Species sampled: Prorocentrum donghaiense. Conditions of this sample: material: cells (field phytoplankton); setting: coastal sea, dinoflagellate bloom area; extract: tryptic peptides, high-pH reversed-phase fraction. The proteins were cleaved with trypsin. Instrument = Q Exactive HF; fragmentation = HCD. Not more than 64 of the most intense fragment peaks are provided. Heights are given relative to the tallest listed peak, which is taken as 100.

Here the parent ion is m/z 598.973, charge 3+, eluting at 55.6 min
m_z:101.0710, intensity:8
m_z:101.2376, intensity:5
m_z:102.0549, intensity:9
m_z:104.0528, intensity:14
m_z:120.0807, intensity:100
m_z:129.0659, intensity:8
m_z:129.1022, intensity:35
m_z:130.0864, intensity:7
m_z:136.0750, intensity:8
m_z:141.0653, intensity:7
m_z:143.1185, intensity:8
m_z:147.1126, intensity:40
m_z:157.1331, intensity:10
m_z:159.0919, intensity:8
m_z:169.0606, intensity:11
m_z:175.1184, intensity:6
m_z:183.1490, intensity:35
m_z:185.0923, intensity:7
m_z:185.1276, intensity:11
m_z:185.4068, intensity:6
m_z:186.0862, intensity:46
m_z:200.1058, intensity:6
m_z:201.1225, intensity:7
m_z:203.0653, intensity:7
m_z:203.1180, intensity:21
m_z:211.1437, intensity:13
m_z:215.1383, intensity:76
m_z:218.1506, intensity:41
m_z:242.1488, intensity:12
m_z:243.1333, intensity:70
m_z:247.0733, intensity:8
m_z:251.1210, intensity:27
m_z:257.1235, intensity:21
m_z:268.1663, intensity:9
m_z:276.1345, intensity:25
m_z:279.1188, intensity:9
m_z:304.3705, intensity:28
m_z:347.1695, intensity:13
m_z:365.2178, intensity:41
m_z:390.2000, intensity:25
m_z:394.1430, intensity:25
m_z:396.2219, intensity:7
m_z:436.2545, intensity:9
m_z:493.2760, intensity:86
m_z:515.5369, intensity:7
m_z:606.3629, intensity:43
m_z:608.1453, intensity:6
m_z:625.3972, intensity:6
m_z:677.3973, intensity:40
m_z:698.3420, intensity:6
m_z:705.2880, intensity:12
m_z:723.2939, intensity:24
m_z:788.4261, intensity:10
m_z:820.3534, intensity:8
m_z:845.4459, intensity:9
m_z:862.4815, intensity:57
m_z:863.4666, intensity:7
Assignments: {"imm Q": 101.0710, "imm E": 102.0549, "imm M": 104.0528, "imm F": 120.0807, "GA internal": 129.0659, "y1-H2O+": 129.1022, "y1-NH3+": 130.0864, "y1+": 147.1126, "AI-CO internal": 157.1331, "PI-CO internal": 183.1490, "SP internal": 185.0923, "AI internal": 185.1276, "GQ internal": 186.0862, "y2-NH3+": 201.1225, "DS internal": 203.0653, "PI internal": 211.1437, "a2+": 215.1383, "y2+": 218.1506, "AIG internal": 242.1488, "b2+": 243.1333, "MD internal": 247.0733, "GQA internal": 257.1235, "PIG internal": 268.1663, "GAF internal": 276.1345, "GAFA internal": 347.1695, "y3+": 365.2178, "b3+": 390.2000, "FMD internal": 394.1430, "PIGQ internal": 396.2219, "y4+": 436.2545, "y5+": 493.2760, "y6+": 606.3629, "y7+": 677.3973, "b6-H2O+": 705.2880, "b6+": 723.2939, "y8-NH3+": 788.4261, "b7+": 820.3534, "y9-NH3+": 845.4459, "y9+": 862.4815}
What it could be:
1. LEFMDSPIGQAIGAFAK (0.99)
PTMs: none
Elemental formula: C82H127N19O24S
Explained intensity: 85%
Cleavages seen: 12 of 16
Measured neutral mass: 1793.897 Da
Stretches of unproven order: L1-E2, M4-S6, G9-Q10